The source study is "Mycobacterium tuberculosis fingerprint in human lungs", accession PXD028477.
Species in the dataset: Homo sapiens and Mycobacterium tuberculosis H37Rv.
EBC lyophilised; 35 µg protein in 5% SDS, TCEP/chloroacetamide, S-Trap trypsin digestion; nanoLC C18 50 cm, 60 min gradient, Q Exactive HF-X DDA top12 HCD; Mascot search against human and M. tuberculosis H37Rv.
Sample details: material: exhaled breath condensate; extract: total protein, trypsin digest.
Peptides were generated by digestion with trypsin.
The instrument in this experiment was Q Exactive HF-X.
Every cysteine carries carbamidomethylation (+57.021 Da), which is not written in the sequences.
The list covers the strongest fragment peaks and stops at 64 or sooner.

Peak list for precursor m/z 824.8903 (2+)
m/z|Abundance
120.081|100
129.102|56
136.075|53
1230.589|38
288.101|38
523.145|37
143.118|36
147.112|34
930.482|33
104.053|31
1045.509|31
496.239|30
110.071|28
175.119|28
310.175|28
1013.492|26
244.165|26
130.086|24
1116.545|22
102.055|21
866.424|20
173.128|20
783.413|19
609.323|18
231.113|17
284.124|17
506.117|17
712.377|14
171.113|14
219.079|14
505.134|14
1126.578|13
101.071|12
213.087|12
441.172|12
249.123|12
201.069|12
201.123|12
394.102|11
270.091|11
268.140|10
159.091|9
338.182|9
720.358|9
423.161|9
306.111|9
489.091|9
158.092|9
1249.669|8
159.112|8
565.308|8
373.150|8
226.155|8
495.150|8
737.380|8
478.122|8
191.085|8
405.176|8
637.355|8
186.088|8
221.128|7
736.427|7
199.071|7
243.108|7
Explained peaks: 175.119 -> y1 +R | 338.182 -> y2 +Y | 565.308 -> y4 +NL | 712.377 -> y5 +F | 783.413 -> y6 +A | 930.482 -> y7 +F | 1045.509 -> y8 +D | 1116.545 -> y9 +A | 1230.589 -> y10 +N | 219.079 -> b2 +MS | 306.111 -> b3 +S | 158.092 -> y1-NH3 | 201.069 -> b2-H2O | 288.101 -> b3-H2O | 191.085 -> a2 | 405.176 -> int. ADFA | 104.053 -> immonium M | 120.081 -> immonium F | 136.075 -> immonium Y
Best candidate: MSSINADFAFNLYR (99%)
Mass error: -3.3 ppm
Intensity explained: 40%
Bonds covered: 11 of 13